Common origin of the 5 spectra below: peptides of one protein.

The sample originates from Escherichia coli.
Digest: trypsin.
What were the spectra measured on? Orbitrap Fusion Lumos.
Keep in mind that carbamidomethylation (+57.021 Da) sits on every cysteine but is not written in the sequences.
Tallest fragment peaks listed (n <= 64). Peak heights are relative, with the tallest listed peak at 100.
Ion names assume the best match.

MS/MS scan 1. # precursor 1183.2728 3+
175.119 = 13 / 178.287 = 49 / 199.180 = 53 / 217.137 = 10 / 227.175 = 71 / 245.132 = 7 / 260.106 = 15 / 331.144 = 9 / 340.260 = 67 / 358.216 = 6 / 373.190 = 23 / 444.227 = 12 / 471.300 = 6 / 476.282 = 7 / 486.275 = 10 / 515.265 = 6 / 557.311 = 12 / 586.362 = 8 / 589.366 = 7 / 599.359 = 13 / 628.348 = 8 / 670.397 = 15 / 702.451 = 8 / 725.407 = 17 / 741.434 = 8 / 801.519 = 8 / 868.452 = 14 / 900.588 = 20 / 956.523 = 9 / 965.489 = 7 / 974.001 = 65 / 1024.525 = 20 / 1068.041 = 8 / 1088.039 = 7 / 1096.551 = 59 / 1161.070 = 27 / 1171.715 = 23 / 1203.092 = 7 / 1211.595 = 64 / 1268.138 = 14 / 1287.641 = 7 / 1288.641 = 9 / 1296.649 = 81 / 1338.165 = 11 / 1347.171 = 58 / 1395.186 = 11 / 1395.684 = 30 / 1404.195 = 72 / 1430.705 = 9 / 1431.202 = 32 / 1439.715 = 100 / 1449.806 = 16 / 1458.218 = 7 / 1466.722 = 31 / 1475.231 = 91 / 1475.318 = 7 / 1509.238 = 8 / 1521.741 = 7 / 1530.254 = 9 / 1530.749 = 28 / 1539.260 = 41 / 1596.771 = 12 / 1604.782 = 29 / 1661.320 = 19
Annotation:
y1 175.119
y4 476.282
y5 589.366
y6 702.451
y7 801.519
y8 900.588
y10 1171.715
y10^2+ 586.362
y12 1449.806
y12^2+ 725.407
y15^2+ 868.452
y17^2+ 974.001
y18^2+ 1024.525
y19^2+ 1068.041
y20^2+ 1096.551
y21^2+ 1161.070
y22^2+ 1211.595
y23^2+ 1268.138
y24^2+ 1296.649
y25^2+ 1347.171
y26^2+ 1404.195
y27^2+ 1439.715
y28^2+ 1475.231
y29^2+ 1539.260
y30^2+ 1604.782
y31^2+ 1661.320
b2 227.175
b3 340.260
b4 471.300
b5 599.359
b6 670.397
b7 741.434
b9 956.523
y17-NH3^2+ 965.489
y20-NH3^2+ 1088.039
y22-NH3^2+ 1203.092
y24-H2O^2+ 1287.641
y25-H2O^2+ 1338.165
y26-H2O^2+ 1395.186
y26-NH3^2+ 1395.684
y27-H2O^2+ 1430.705
y27-NH3^2+ 1431.202
y28-NH3^2+ 1466.722
y29-H2O^2+ 1530.254
y29-NH3^2+ 1530.749
a2 199.180
int. LM-CO 217.137
int. LM 245.132
int. MQ 260.106
int. MQA 331.144
int. ILM 358.216
int. LMQ 373.190
int. LMQA 444.227
int. ILMQ 486.275
Match: IILMQAANTGLTEGSTPNGNDYDRDVVIISTLR, near certain

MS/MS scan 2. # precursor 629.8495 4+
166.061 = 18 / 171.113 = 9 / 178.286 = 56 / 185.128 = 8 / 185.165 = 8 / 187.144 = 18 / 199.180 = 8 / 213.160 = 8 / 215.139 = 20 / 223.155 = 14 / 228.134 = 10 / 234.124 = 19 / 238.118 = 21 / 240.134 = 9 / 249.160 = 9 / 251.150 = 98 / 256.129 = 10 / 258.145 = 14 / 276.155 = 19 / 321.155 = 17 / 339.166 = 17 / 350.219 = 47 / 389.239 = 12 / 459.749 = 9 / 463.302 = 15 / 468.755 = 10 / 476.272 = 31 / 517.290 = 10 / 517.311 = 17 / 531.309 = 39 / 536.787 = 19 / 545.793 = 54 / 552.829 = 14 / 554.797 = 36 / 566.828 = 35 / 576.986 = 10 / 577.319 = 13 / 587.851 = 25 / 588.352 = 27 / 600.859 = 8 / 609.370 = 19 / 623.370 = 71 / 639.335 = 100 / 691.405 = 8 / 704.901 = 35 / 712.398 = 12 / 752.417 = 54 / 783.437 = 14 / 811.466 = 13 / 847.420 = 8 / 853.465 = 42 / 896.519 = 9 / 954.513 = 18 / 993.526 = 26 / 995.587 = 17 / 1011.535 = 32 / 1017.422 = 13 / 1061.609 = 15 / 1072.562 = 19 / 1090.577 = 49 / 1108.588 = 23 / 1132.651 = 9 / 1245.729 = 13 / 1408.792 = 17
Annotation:
y2 276.155
y3 389.239
y4 476.272
y5 639.335
y6 752.417
y7 853.465
y8 954.513
y9 1011.535
y10 1108.588
y10^2+ 554.797
b2 251.150
b3 350.219
b4 463.302
b10 1061.609
b10^2+ 531.309
b11^2+ 587.851
b12 1245.729
b12^2+ 623.370
b13 1408.792
b13^2+ 704.901
y2-H2O 258.145
y8-H2O^2+ 468.755
y9-H2O 993.526
y10-H2O 1090.577
y10-H2O^2+ 545.793
a2 223.155
int. LG 171.113
int. LA 185.128
int. VL-CO 185.165
int. TL-CO 187.144
int. VL 213.160
int. TL 215.139
int. QV 228.134
int. PGT-H2O 238.118
int. PGT 256.129
b11^2+ isotope 588.352
Match: LHVLGKGEQVLAYPGTTLYSLEK, near certain

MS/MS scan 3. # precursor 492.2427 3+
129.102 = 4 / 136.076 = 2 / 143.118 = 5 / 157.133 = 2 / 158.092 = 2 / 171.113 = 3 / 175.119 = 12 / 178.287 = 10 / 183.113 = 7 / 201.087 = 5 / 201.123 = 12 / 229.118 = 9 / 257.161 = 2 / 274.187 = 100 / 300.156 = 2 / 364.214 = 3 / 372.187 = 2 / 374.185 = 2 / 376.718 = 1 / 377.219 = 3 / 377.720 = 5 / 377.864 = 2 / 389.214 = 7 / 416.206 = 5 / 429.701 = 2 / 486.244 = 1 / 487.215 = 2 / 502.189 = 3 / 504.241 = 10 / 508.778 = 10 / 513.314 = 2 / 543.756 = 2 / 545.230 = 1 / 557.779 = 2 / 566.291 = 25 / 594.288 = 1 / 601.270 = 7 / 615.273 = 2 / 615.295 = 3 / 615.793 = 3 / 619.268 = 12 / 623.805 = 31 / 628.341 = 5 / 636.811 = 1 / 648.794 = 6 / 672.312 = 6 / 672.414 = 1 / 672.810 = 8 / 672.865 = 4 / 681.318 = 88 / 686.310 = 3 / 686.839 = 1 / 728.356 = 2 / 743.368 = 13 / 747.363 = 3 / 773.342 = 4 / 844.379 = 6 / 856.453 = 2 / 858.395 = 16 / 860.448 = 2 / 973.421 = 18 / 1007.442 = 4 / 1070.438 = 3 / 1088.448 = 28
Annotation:
y1 175.119
y2 274.187
y3 389.214
y4 504.241
y5 619.268
y6 747.363
y6^2+ 374.185
y7 860.448
y8^2+ 508.778
y9^2+ 566.291
y9^3+ 377.864
y10^2+ 623.805
y10^3+ 416.206
y11^2+ 681.318
b2 229.118
b5 615.273
b6 728.356
b7 856.453
b8^2+ 486.244
b9^2+ 543.756
b10^2+ 601.270
y1-NH3 158.092
y2-NH3 257.161
y3-NH3 372.187
y4-NH3 487.215
y9-NH3^2+ 557.779
y10-NH3^2+ 615.295
y11-H2O^2+ 672.312
y11-NH3^2+ 672.810
a2 201.123
int. DDDR 502.189
int. DRIK 513.314
y10-NH3^2+ isotope 615.793
Match: LDDDRIKDDDVR, near certain

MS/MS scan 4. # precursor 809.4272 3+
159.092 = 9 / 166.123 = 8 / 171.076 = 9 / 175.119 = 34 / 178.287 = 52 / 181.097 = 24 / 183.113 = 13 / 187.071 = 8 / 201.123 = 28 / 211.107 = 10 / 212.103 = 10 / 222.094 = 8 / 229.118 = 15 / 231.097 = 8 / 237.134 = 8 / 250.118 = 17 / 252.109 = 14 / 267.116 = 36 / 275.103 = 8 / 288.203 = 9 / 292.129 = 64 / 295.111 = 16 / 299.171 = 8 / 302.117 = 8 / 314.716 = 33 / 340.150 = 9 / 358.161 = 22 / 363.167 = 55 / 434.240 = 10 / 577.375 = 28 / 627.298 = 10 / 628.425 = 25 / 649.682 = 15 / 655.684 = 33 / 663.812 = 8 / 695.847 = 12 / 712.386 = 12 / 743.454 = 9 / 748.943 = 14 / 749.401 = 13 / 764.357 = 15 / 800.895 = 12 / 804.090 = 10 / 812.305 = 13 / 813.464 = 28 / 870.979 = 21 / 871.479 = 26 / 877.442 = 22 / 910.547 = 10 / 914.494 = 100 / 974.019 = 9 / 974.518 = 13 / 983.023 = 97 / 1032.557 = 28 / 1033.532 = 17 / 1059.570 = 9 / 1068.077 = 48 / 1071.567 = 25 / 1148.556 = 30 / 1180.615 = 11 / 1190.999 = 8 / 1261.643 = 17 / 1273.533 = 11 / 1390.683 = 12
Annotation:
y1 175.119
y5 628.425
y5^2+ 314.716
y6 743.454
y10^2+ 577.375
y13^2+ 748.943
y14^2+ 813.464
y15^2+ 870.979
y16^2+ 914.494
y17^2+ 983.023
y18^2+ 1032.557
y19^2+ 1068.077
y19^3+ 712.386
b2 292.129
b3 363.167
b11 1273.533
y8-NH3 910.547
y17-H2O^2+ 974.019
y17-NH3^2+ 974.518
y19-NH3^2+ 1059.570
b2-NH3 275.103
int. EV-CO 201.123
int. EV-H2O 211.107
int. EV 229.118
int. VH 237.134
int. QAV 299.171
int. EVE-H2O 340.150
int. EVE 358.161
y15^2+ isotope 871.479
Match: YQAVHSDEVEDILALDIALRR, near certain

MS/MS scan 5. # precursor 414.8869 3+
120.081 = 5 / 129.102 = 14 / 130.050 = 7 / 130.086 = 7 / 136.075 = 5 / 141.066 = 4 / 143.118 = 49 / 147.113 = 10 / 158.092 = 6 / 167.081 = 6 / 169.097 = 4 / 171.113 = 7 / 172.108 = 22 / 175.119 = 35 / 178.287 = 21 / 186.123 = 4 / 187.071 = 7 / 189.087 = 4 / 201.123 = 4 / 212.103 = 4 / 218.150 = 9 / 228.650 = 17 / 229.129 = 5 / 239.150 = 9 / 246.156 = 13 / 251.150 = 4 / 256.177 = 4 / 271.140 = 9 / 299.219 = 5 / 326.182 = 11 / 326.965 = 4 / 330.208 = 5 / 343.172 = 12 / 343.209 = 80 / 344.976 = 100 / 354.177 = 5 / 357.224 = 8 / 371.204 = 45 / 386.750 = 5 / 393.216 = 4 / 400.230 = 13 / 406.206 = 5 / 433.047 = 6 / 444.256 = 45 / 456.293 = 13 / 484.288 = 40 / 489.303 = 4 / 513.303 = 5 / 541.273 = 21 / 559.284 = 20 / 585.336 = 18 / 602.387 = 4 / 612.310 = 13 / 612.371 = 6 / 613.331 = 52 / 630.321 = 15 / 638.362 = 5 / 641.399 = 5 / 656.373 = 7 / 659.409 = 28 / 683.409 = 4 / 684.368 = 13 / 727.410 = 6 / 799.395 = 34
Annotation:
y1 175.119
y2 246.156
y3 343.209
y3^2+ 172.108
y4 444.256
y5 559.284
y6 630.321
b2 256.177
b3 371.204
b4 484.288
b5 613.331
b6 684.368
b7 799.395
y1-NH3 158.092
y2-NH3 229.129
y3-NH3 326.182
y5-H2O 541.273
y5-H2O^2+ 271.140
y6-H2O 612.310
b2-NH3 239.150
b2-NH3^2+ 120.081
b3-NH3 354.177
a4 456.293
a5 585.336
a6 656.373
int. PA 169.097
int. AD 187.071
Match: VRDIEADTPAR, near certain

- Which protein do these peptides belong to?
  Quinone-dependent D-lactate dehydrogenase (dld, P06149).

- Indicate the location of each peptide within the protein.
  IILMQAANTGLTEGSTPNGNDYDRDVVIISTLR (71-103), LHVLGKGEQVLAYPGTTLYSLEK (107-129), LDDDRIKDDDVR (206-217), VRDIEADTPAR (232-242), YQAVHSDEVEDILALDIALRR (444-464).

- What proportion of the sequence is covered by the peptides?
  100 of 571 amino acid residues (18%).